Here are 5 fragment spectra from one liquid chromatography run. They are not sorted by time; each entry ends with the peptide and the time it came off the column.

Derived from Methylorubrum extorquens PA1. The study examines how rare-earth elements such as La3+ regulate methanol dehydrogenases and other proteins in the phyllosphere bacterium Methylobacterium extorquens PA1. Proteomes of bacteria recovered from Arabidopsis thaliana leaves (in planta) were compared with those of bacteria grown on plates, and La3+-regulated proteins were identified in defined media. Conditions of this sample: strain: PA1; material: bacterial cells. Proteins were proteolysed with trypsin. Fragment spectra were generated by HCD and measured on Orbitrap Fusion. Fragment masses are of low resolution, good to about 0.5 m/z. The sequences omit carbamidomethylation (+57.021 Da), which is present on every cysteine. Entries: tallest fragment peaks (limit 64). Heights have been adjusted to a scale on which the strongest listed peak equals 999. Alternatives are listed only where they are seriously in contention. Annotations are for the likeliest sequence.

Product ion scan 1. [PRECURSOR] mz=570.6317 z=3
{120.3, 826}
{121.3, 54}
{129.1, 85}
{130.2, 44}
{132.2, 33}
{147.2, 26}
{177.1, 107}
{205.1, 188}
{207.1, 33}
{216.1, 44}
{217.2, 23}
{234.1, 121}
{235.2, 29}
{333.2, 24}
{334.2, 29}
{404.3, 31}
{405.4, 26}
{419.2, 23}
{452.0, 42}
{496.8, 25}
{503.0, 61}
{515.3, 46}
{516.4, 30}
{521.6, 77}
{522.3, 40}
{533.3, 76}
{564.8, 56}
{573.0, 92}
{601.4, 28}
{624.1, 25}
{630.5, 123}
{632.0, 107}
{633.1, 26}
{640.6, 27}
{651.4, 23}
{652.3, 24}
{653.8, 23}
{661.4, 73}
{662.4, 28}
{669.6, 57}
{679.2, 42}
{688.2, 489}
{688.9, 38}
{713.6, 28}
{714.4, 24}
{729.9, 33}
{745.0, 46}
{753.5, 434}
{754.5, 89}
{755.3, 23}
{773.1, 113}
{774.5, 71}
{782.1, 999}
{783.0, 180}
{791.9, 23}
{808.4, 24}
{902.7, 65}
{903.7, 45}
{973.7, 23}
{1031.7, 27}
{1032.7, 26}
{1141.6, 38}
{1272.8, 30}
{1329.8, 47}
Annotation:
  147.2 y1
  234.1 y2
  333.2 y3
  404.3 y4
  533.3 y5
  661.4 y6
  774.5 y7
  902.7 y8
  452.0 y8++
  1031.7 y9
  573.0 y10++
  630.5 y11++
  688.2 y12++
  753.5 y13++
  782.1 y14++
  205.1 b2
  808.4 b7
  653.8 b11++
  129.1 y1-H2O
  216.1 y2-H2O
  515.3 y5-H2O
  773.1 y14-H2O++
  177.1 a2
  120.3 imm F
  662.4 y6 isotope
  903.7 y8 isotope
Matches:
1. FGMDDLEKLKEAVSK [99%]
Elution time: 73.1 minutes

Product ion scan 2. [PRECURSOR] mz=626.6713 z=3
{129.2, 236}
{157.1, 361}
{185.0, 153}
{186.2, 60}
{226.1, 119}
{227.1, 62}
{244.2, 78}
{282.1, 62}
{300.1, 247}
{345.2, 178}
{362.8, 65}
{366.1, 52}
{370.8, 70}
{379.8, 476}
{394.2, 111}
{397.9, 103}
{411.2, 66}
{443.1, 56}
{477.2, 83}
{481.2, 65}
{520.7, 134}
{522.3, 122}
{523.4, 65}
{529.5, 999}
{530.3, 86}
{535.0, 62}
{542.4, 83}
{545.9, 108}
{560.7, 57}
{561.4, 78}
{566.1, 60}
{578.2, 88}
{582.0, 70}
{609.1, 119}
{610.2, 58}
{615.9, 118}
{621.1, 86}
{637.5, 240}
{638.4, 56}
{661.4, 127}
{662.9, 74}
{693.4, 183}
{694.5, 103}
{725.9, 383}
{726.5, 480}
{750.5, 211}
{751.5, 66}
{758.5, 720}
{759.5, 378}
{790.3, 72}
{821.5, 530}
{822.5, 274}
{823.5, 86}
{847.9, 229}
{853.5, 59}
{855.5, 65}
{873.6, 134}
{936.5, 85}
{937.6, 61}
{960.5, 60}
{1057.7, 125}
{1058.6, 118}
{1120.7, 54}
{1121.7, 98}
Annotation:
  345.2 y3
  661.4 y6
  758.5 y7
  379.8 y7++
  873.6 y8
  960.5 y9
  1057.7 y10
  529.5 y10++
  725.9 y15++
  790.3 y16++
  847.9 y17++
  185.0 b2
  300.1 b3
  693.4 b7
  750.5 b8
  821.5 b9
  1120.7 b12
  560.7 b12++
  578.2 b18+++
  129.2 y1-H2O
  855.5 y8-H2O
  282.1 b3-H2O
  157.1 a2
  621.1 p-H2O+++
  694.5 b7 isotope
  751.5 b8 isotope
  759.5 y7 isotope
  822.5 b9 isotope
Matches:
1. ALDKPPAGAPSDPSTKPTK [98%]
Elution time: 21.1 minutes

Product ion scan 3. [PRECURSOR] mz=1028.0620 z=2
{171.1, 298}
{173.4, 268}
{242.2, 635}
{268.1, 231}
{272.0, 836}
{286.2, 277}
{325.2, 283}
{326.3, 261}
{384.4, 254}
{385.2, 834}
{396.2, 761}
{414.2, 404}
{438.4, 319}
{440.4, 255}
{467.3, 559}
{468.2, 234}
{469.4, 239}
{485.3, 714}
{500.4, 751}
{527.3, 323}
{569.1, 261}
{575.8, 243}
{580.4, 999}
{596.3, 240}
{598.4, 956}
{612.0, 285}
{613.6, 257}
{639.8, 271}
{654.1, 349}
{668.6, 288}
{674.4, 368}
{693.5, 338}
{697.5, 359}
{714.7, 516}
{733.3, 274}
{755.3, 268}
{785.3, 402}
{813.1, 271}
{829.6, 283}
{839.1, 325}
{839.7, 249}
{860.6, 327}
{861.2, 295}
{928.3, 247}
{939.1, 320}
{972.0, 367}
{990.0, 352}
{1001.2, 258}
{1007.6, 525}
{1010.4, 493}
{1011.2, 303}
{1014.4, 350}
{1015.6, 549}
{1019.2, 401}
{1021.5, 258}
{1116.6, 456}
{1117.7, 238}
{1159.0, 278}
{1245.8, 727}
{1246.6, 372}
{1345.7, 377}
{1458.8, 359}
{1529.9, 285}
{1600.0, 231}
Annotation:
  385.2 y3
  500.4 y4
  613.6 y5
  829.6 y7
  1015.6 y8
  1116.6 y9
  1245.8 y10
  1600.0 y14
  171.1 b2
  242.2 b3
  527.3 b6
  598.4 b7
  697.5 y6-NH3
  580.4 b7-H2O
  693.5 b8-H2O
  1019.2 p-H2O++
  1117.7 y9 isotope
  1246.6 y10 isotope
Matches:
1. IGALTAALVETWDTLDLPR [99%]
Elution time: 108.0 minutes

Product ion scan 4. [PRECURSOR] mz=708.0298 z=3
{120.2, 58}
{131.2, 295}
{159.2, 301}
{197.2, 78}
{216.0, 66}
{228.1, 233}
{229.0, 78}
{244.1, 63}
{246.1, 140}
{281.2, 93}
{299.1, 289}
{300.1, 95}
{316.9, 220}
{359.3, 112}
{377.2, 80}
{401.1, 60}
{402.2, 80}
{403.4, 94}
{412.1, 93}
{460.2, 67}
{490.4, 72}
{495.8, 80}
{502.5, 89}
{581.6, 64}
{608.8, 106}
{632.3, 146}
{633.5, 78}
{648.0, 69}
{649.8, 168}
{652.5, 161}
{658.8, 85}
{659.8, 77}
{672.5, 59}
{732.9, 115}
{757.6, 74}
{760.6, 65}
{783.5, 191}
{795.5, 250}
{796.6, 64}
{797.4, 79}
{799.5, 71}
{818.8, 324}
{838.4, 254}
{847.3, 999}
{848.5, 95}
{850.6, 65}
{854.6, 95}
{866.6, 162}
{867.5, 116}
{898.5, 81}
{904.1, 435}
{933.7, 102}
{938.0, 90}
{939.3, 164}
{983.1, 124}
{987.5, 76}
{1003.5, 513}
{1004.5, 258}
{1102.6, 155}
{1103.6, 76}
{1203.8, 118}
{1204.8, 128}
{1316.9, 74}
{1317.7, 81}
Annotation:
  632.3 y5
  316.9 y5++
  795.5 y6
  866.6 y7
  1003.5 y8
  1102.6 y9
  1316.9 y11
  658.8 y11++
  818.8 y14++
  847.3 y15++
  939.3 y17++
  159.2 b2
  246.1 b3
  460.2 b10++
  228.1 b3-H2O
  131.2 a2
  120.2 imm F
  633.5 y5 isotope
  796.6 y6 isotope
  867.5 y7 isotope
  1004.5 y8 isotope
  1103.6 y9 isotope
Matches:
1. SASALGATFLTVHAYPQTMR [99%]
Elution time: 66.9 minutes

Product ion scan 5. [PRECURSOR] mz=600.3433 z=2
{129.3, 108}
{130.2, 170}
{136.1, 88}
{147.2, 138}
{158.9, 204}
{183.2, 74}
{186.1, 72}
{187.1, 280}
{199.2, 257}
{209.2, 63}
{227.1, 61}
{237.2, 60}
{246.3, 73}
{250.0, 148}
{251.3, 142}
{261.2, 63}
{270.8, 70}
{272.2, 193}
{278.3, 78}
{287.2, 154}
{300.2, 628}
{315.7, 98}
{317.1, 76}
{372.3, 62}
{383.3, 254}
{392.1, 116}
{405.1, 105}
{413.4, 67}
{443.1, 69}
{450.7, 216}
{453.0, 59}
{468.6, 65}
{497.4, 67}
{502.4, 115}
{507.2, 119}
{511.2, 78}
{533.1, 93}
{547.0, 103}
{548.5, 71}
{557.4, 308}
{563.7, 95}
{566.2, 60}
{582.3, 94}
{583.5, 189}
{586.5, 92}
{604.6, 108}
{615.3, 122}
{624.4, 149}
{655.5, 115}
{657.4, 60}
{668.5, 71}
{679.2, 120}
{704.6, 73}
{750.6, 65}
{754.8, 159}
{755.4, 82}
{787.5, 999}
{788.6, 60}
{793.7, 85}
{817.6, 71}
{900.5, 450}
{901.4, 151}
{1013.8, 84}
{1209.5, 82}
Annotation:
  147.2 y1
  246.3 y2
  383.3 y3
  624.4 y5
  787.5 y6
  900.5 y7
  450.7 y7++
  187.1 b2
  300.2 b3
  413.4 b4
  817.6 b7
  130.2 y1-NH3
  272.2 a3
  136.1 imm Y
  788.6 y6 isotope
  901.4 y7 isotope
Matches:
1. DAIIYQIHVK [99%]
Elution time: 50.3 minutes